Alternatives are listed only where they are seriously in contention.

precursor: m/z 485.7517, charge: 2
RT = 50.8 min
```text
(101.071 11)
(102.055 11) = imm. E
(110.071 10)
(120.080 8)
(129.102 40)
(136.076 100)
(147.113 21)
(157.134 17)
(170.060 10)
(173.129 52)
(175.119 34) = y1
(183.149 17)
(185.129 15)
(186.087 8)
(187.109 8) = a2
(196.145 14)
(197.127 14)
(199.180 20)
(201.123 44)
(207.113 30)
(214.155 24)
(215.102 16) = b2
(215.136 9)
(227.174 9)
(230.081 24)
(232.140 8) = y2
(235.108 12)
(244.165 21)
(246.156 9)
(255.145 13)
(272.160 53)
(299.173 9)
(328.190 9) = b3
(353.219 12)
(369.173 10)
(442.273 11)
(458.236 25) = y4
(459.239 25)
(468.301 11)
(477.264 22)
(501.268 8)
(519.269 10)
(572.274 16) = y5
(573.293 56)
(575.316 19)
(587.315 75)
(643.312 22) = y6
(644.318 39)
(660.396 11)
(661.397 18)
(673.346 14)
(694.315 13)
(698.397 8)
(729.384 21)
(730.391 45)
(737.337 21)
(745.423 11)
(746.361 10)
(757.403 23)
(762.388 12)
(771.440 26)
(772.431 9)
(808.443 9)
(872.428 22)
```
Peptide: VDIANPEGR (0.90)
Modifications: none | Chemical formula: C40H67N13O15 | Calculated mass: 969.4880 Da | Mass error: +0.9 ppm | Bonds covered: 6 of 8 | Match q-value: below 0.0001 | Precursor neutral mass: 969.489 Da

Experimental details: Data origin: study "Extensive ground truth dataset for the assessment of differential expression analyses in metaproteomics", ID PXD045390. Digest: trypsin. Spectra were acquired by HCD fragmentation; the instrument was Orbitrap Exploris 480.